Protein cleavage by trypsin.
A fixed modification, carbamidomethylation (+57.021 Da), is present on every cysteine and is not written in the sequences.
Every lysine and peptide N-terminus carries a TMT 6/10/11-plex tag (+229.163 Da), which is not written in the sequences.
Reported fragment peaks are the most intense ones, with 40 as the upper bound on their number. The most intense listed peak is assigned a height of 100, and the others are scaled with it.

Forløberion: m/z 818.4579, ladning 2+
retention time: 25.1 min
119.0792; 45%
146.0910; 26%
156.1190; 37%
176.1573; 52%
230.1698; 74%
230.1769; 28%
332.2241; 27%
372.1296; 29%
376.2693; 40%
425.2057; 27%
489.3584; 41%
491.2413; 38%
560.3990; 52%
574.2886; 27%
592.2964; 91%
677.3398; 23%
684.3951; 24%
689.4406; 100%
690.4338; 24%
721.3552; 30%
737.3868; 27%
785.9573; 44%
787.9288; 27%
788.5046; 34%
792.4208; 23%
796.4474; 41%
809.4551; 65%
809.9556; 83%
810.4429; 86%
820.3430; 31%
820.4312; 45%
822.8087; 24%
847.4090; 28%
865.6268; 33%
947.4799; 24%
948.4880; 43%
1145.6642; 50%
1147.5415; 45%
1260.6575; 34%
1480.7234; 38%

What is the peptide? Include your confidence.
TCTQQVEALK
Estimated confidence: high, 99%

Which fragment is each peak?
230.1698 -> intact tag; 376.2693 -> y1; 489.3584 -> y2; 491.2413 -> b2; 560.3990 -> y3; 574.2886 -> b3-H2O; 592.2964 -> b3; 689.4406 -> y4; 788.5046 -> y5; 809.4551 -> parent-H2O++; 809.9556 -> parent-NH3++; 947.4799 -> b6; 1145.6642 -> y8; 1147.5415 -> b8; 1260.6575 -> b9

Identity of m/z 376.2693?
Ion: y1. m/z: 376.2693. Corresponds to the last residue (K), charge 1+.

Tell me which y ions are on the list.
y1, y2, y3, y4, y5 and y8.

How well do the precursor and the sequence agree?
The expected m/z is 818.4606, making the error -3.4 ppm.